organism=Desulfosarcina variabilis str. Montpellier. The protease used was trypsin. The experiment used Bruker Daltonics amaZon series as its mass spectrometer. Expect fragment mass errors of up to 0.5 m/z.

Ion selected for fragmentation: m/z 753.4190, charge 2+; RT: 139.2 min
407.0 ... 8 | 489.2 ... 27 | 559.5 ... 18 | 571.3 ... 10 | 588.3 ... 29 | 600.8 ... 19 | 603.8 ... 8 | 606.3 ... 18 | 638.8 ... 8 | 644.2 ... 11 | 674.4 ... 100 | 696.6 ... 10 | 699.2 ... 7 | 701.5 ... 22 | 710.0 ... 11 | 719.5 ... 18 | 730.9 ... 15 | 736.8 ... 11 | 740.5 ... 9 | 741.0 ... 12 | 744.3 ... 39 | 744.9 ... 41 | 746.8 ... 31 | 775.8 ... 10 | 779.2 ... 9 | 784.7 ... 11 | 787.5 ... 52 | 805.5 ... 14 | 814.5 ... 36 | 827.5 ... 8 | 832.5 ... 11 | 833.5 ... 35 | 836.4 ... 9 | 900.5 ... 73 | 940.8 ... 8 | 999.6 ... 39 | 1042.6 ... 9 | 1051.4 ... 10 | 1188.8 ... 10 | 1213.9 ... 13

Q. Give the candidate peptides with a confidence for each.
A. YETIVILDPDLSK
Posterior probability: 95%

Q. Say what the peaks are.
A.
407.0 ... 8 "?" | 489.2 ... 27 "b4-H2O" | 559.5 ... 18 "y5" | 571.3 ... 10 "?" | 588.3 ... 29 "b5-H2O" | 600.8 ... 19 "?" | 603.8 ... 8 "?" | 606.3 ... 18 "b5" | 638.8 ... 8 "?" | 644.2 ... 11 "?" | 674.4 ... 100 "y6" | 696.6 ... 10 "?" | 699.2 ... 7 "?" | 701.5 ... 22 "b6-H2O" | 710.0 ... 11 "?" | 719.5 ... 18 "b6" | 730.9 ... 15 "?" | 736.8 ... 11 "?" | 740.5 ... 9 "?" | 741.0 ... 12 "?" | 744.3 ... 39 "?" | 744.9 ... 41 "precursor-H2O 2+" | 746.8 ... 31 "?" | 775.8 ... 10 "?" | 779.2 ... 9 "?" | 784.7 ... 11 "?" | 787.5 ... 52 "y7" | 805.5 ... 14 "?" | 814.5 ... 36 "b7-H2O" | 827.5 ... 8 "?" | 832.5 ... 11 "b7" | 833.5 ... 35 "?" | 836.4 ... 9 "?" | 900.5 ... 73 "y8" | 940.8 ... 8 "?" | 999.6 ... 39 "y9" | 1042.6 ... 9 "?" | 1051.4 ... 10 "?" | 1188.8 ... 10 "?" | 1213.9 ... 13 "?"

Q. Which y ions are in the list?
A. y5, y6, y7, y8 and y9.

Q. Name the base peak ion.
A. mz=674.4; ion=y6; description=the last 6 residues (DPDLSK), charge 1+